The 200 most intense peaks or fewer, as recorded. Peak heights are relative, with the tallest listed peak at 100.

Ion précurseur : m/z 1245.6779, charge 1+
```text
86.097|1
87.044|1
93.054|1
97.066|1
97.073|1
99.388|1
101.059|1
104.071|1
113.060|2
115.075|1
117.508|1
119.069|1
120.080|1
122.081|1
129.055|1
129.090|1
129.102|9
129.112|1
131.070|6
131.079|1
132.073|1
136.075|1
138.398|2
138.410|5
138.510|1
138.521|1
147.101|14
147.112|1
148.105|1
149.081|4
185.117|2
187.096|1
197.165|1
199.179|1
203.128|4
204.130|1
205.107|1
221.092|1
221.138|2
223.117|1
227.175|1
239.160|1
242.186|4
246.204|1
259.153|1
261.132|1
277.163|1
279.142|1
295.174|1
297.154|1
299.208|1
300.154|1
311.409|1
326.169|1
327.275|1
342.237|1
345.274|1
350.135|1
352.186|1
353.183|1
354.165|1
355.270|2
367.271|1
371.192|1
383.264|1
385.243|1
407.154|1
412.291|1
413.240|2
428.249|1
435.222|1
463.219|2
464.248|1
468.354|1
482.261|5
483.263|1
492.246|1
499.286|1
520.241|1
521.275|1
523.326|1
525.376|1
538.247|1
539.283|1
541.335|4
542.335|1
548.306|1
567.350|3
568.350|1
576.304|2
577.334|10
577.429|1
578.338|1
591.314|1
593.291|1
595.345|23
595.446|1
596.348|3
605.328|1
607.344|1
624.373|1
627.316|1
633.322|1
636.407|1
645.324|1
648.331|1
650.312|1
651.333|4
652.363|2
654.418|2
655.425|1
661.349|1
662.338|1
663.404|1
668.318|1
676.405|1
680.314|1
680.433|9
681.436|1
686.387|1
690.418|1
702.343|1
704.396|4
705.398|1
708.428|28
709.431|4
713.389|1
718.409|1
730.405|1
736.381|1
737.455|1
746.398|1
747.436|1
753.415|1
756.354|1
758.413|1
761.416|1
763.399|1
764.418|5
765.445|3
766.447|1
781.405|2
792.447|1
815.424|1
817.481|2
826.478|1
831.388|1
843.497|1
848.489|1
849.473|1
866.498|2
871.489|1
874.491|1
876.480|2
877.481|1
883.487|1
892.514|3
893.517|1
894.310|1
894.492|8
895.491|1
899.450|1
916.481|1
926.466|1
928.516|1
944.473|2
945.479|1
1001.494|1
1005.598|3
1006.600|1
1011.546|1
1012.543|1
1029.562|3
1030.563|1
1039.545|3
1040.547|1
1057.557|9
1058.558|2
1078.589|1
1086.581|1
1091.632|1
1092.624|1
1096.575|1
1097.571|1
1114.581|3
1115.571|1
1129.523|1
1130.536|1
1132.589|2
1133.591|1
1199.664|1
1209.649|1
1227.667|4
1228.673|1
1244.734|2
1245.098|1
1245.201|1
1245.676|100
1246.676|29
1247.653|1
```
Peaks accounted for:
352.186: y3
538.247: y5
651.333: y6
764.418: y7
892.514: y8
1005.598: y9
354.165: b3
482.261: b4
595.345: b5
708.428: b6
765.445: b7
894.492: b8
1057.557: b9
1114.581: b10
463.219: y4-18
520.241: y5-18
633.322: y6-18
577.334: b5-18
690.418: b6-18
747.436: b7-18
876.480: b8-18
1039.545: b9-18
1096.575: b10-18
326.169: a3
567.350: a5
680.433: a6
737.455: a7
866.498: a8
1029.562: a9
1086.581: a10
1227.667: prec-18
1245.676: prec
199.179: int(LI-28)
221.092: int(YG)
227.175: int(LI)
242.186: int(LK)
300.154: int(IGE)
350.135: int(GEY)
355.270: int(LKL)
407.154: int(GEYG)
412.291: int(KLIG)
413.240: int(LIGE)
468.354: int(LKLI)
86.097: Imm-L/I
136.075: Imm-Y
483.263: b4 isotope
568.350: a5 isotope
578.338: b5-18 isotope
596.348: b5 isotope
681.436: a6 isotope
709.431: b6 isotope
766.447: b7 isotope
877.481: b8-18 isotope
893.517: y8 isotope
895.491: b8 isotope
1006.600: y9 isotope
1030.563: a9 isotope
1040.547: b9-18 isotope
1058.558: b9 isotope
1097.571: b10-18 isotope
1228.673: prec-18 isotope
1246.676: prec isotope
Assignment: (pyro)-QELKLIGEYGL
Certainty: 0.99
Modifications: cyclisation to pyroglutamate on the N-terminus; Chemical formula: C58H92N12O18; Theoretical neutral mass: 1244.6653 Da; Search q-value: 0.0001; Residues the ladder does not order: Q1-E2

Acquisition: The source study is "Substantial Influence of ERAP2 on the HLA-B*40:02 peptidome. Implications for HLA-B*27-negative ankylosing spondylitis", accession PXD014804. Species sampled: Homo sapiens. Recorded for this sample: strain: HMy2.C1R transfected with HLA-B*40:02; material: B lymphoblastoid cells; extract: HLA class I-bound peptides (W6/32 immunoaffinity, acid elution). These are peptides measured without any protease digest. The instrument was Q Exactive, and the fragmentation method was HCD.